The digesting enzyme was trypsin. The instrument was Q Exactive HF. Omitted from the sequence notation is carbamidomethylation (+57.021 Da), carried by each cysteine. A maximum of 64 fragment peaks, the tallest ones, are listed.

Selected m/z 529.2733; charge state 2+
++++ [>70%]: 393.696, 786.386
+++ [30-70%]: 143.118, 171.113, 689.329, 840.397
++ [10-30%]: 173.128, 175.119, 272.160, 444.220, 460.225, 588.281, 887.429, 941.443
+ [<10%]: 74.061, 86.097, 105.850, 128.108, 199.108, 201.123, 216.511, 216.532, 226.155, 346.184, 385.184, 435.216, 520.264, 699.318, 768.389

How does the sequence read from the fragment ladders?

The precursor, m/z 529.2733 with charge state 2+, has neutral mass 1056.532 Da.

The y series is read from the C-terminus and starts from water plus a proton (19.018):
y1 175.119: +156.101 = R
y3 346.184: +171.065 = a mass that would fit G + N
y4 460.225: +114.041 = N
y5 588.281: +128.056 = Q
y6 689.329: +101.048 = T
y7 786.386: +97.057 = P
y8 887.429: +101.043 = T
From the last y ion to the intact peptide (MH+): 170.11 = a mass that would fit A + V, or G + L/I

With a proton (1.007) as the starting point, the b ladder from the N-terminus reads:
b2 171.113: +170.106 = a mass that would fit A + V, or G + L/I
b3 272.160: +101.047 = T

Combined: [170.106 Da]TPTQN[171.065 Da]R. These steps give only the mass of each gap.

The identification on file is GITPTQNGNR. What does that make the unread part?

170.106 = GI (calculated 170.106)
171.065 = GN (calculated 171.064)
Peptide mass: 1056.531 Da (calculated).

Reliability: 99%
Labelled peaks:
m/z 786.386: y7
m/z 393.696: y7++
m/z 143.118: a2
m/z 171.113: b2
m/z 689.329: y6
m/z 444.220: y8++
m/z 588.281: y5
m/z 272.160: b3
m/z 175.119: y1
m/z 460.225: y4
m/z 887.429: y8
m/z 199.108: internal-TP
m/z 74.061: imm. T
m/z 435.216: y8-H2O++
m/z 86.097: imm. L/I
m/z 346.184: y3
m/z 520.264: prec-H2O++
m/z 385.184: y7-NH3++